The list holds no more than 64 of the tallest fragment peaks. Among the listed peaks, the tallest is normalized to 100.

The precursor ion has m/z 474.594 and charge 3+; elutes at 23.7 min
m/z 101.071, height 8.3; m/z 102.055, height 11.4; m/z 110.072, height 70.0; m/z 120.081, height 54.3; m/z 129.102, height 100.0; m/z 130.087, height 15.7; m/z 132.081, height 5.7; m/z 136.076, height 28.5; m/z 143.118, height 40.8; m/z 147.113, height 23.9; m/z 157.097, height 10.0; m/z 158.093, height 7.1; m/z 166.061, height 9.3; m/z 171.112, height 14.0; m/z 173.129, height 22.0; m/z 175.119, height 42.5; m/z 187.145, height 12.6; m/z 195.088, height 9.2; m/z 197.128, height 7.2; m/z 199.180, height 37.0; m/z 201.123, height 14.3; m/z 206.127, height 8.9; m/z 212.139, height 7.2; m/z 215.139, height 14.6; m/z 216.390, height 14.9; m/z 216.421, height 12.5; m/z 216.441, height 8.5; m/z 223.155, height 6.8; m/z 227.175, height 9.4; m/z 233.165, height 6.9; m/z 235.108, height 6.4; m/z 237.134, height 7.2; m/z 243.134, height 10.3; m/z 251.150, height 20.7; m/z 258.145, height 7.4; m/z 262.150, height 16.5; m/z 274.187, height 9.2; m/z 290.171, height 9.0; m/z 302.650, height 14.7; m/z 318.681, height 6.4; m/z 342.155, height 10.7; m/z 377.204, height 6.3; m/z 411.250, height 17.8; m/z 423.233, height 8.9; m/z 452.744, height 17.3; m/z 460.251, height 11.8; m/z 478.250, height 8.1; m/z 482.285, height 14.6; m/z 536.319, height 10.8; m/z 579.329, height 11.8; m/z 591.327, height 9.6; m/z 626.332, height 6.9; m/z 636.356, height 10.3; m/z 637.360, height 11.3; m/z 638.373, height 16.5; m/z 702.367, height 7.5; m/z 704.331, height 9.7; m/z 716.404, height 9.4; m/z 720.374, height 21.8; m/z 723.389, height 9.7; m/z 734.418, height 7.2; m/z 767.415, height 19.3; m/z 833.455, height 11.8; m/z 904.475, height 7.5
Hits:
#1 GLAYIHEGGLVHR | firm, 98%
Molecular formula: C64H100N20O17
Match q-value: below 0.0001
From protein: non-specific serine/threonine protein kinase (EmuJ_000971600, A0A068YIA4)
Protein's organism: Echinococcus multilocularis
Order not shown by the fragments: G1-L2, A3-I5, G8-L10, V11-H12
Fragment annotation: imm E 102.055, imm H 110.072, imm Y 136.076, a(2) 143.118, y(1)-NH3 158.093, b(2) 171.112, y(1) 175.119, y(3) 2+ 206.127, y(3) 411.250, y(8) 2+ 452.744, y(11) 2+ 626.332, y(6) 638.373, y(7) 767.415, y(8) 904.475

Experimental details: The origin of the sample is Echinococcus multilocularis. Sample details: material: metacestode vesicle tissue; method: nanoLC C18, Q Exactive, data-dependent label-free. Proteins were proteolysed with trypsin. Tandem mass spectra were obtained by HCD.